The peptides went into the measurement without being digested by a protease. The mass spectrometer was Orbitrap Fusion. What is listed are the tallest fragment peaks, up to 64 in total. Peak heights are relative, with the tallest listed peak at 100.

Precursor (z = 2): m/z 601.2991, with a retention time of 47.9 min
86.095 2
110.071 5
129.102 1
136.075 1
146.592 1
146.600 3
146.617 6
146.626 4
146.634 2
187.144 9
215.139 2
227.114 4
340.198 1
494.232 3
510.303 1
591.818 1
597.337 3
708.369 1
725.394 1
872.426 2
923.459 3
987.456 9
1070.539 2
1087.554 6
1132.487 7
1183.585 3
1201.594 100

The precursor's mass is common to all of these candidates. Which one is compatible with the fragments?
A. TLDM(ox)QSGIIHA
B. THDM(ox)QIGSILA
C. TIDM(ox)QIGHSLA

(A)

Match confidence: 0.99
Fragment matches: 86.095 Imm-L/I | 110.071 Imm-H | 187.144 a2 | 215.139 b2 | 227.114 y2 | 340.198 y3 | 494.232 y9++ | 510.303 y5 | 597.337 y6 | 708.369 y7-NH3 | 725.394 y7 | 872.426 y8 | 923.459 y9-CH4SO | 987.456 y9 | 1201.594 precursor